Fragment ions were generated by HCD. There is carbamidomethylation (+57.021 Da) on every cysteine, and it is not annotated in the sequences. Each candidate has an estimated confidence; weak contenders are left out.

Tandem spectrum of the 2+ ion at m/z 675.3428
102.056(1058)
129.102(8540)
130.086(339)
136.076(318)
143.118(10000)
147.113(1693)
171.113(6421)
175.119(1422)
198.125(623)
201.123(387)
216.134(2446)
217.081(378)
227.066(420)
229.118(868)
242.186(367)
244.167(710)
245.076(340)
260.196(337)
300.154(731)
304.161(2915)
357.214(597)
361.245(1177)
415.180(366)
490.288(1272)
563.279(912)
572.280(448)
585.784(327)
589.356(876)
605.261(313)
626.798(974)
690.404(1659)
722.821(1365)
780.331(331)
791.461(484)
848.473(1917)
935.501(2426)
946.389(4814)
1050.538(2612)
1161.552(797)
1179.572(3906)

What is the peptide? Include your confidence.
AVEDSGTTVETIK - near certain, 99%

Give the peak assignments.
102.06 [E immonium] | 129.10 [y1-H2O] | 130.09 [y1-NH3] | 143.12 [a2] | 147.11 [y1] | 171.11 [b2] | 201.12 [internal TV] | 217.08 [internal ED-CO] | 227.07 [internal ED-H2O] | 229.12 [internal VE] | 242.19 [y2-H2O] | 245.08 [internal ED] | 260.20 [y2] | 300.15 [b3] | 361.25 [y3] | 415.18 [b4] | 490.29 [y4] | 589.36 [y5] | 690.40 [y6] | 848.47 [y8] | 935.50 [y9] | 1050.54 [y10] | 1161.55 [y11-H2O] | 1179.57 [y11]

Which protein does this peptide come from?
E3 ubiquitin-protein ligase BRE1A (RNF20, Q5VTR2), residues 24 to 36.

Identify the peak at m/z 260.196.
m/z: 260.196 | Ion: y2 | Description: the last 2 residues (IK), charge 1+